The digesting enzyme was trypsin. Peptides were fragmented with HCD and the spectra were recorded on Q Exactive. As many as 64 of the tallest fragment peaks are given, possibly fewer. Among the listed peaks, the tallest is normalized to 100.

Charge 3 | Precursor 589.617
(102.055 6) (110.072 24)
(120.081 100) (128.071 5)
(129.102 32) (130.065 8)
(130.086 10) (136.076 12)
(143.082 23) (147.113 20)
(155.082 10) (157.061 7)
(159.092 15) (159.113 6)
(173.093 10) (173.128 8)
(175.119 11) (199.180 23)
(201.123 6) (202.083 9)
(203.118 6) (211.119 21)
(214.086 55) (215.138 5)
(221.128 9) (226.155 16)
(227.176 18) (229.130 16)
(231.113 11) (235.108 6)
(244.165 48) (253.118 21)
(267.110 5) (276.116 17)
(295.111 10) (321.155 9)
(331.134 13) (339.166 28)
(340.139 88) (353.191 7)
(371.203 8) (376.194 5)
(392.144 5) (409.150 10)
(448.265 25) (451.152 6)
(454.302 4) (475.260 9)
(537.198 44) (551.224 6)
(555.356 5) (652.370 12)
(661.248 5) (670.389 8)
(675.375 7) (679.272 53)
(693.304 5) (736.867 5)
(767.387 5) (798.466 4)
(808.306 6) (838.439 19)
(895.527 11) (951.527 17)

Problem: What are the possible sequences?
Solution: FM[+15.9949]ADFEDPKDTPLPK 99%

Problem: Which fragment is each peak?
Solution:
102.055 immonium E
120.081 immonium F
129.102 y1-H2O
130.086 y1-NH3
147.113 y1
226.155 y2-H2O
231.113 b2-CH4SO
244.165 y2
295.111 b2
392.144 internal DFE
448.265 y8(2+)
454.302 y4
652.370 y6-H2O
736.867 y13(2+)
798.466 y7
895.527 y8

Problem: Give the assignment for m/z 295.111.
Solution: m/z 295.111 is assigned as b2, that is, the first 2 residues (FM), charge 1+.